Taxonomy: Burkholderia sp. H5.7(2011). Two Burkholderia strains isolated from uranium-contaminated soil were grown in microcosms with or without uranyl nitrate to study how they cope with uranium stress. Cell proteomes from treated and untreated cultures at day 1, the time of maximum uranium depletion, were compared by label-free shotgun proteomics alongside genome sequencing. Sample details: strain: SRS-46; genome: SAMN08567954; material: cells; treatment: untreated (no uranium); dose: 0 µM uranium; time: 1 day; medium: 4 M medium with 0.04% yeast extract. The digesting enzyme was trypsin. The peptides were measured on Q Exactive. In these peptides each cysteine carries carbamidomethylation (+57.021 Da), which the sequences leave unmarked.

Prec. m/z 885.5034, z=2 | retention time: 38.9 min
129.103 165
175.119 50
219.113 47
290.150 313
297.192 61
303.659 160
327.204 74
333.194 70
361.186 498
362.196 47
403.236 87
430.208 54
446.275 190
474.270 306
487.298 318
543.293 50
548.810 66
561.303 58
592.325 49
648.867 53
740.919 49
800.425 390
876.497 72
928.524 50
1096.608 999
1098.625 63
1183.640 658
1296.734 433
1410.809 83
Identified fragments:
mz,ion
175.12,y1 +R
487.30,y4 +ALQ
800.43,y7 +PTD
928.52,y8 +K
1096.61,y10 +PA
548.81,y10^2
1183.64,y11 +S
592.33,y11^2
1296.73,y12 +L
648.87,y12^2
740.92,y14^2 +AI
219.11,b2 +FA
290.15,b3 +A
361.19,b4 +A
474.27,b5 +I
333.19,a4
446.28,a5
876.50,precursor-H2O^2
297.19,int. PAK
327.20,int. KPT
Candidates, best first:
1) FAAAILSPAKPTDALQR (confidence 0.99)
Elemental formula: C80H132N22O23; Calculated mass: 1768.9836 Da; Error: +4.9 ppm; Matched intensity: 86%; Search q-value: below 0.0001; Neutral mass: 1768.992 Da; Order taken from the database: F1-A2, P8-A9, P11-D13, A14-Q16